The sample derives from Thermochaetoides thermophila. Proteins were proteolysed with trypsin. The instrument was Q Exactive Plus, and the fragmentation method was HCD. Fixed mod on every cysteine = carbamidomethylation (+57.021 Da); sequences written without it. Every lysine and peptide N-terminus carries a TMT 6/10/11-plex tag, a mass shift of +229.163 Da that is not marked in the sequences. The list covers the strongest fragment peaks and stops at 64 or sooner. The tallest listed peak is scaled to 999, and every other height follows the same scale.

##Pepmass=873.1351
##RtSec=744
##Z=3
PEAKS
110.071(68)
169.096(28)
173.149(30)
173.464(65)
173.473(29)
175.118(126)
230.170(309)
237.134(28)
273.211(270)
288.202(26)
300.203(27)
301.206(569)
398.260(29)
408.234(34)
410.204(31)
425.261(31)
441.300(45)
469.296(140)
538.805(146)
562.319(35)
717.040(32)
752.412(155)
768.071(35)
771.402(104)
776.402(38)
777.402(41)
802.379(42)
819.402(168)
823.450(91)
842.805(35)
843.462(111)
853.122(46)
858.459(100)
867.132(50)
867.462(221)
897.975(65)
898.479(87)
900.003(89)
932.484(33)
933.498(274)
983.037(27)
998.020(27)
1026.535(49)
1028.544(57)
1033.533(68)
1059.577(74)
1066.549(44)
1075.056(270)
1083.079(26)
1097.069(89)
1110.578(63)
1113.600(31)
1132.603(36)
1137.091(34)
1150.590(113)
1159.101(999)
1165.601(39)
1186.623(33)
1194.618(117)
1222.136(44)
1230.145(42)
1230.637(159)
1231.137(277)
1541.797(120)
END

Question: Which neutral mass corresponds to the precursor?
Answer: It comes to 2616.383 Da, via (m/z − 1.00728) × 3.

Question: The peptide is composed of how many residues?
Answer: Residue count: 22.

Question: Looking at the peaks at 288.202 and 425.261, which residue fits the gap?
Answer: Measured gap 137.059 versus residue mass 137.059: a match to histidine (H).

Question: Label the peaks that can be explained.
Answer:
ion	m/z
imm. H	110.071
PA internal	169.096
y1	175.118
tag ion	230.170
a1	273.211
y2	288.202
b1	301.206
b2	398.260
y3-NH3	408.234
y6^2	410.204
y3	425.261
a3	441.300
b3	469.296
b9^2	538.805
y4	562.319
y19^3	717.040
b6	752.412
y13^2	771.402
y6-NH3	802.379
y6	819.402
b7	823.450
b15^2	843.462
precursor-H2O^3	867.132
precursor-NH3^3	867.462
y15^2	897.975
y15^2+i	898.479
b16^2	900.003
y7	932.484
y16^2	933.498
y17^2	998.020
y18^2	1026.535
b18^2	1028.544
y8	1033.533
b9-NH3	1059.577
y19-NH3^2	1066.549
y19^2	1075.056
b19^2	1097.069
y20^2	1110.578
y9	1132.603
y21-NH3^2	1150.590
y21^2	1159.101
b20^2	1165.601
b21^2	1222.136
y13	1541.797

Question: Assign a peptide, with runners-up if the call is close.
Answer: APAPGEAPRPPNTVTIPCHHIR (confident)